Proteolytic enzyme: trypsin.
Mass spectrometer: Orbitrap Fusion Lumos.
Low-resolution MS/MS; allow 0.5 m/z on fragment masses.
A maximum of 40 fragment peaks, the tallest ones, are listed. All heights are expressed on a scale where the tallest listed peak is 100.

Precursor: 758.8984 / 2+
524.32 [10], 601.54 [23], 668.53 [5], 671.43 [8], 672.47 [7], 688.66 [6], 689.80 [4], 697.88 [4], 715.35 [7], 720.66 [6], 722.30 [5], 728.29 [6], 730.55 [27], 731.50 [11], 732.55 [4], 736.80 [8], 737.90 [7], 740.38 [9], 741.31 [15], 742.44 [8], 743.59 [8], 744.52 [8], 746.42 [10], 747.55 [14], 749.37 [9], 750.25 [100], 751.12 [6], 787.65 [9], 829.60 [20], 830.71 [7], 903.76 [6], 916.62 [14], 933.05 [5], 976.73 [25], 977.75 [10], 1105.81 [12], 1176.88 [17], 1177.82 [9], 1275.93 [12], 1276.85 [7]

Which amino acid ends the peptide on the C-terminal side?
K = lysine.

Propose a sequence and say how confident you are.
QLVAEFVEPEEVK
Probability correct: 99%

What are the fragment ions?
524.32 (b5-NH3+); 601.54 (y5+); 671.43 (b6-NH3+); 688.66 (b6+); 730.55 (y6+); 731.50 (y6+ 13C); 750.25 (p-H2O++); 787.65 (b7+); 829.60 (y7+); 830.71 (y7+ 13C); 916.62 (b8+); 976.73 (y8+); 977.75 (y8+ 13C); 1105.81 (y9+); 1176.88 (y10+); 1177.82 (y10+ 13C); 1275.93 (y11+); 1276.85 (y11+ 13C)

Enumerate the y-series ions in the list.
y5, y6, y7, y8, y9, y10 and y11.

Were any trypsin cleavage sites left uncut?
Missed sites: 0.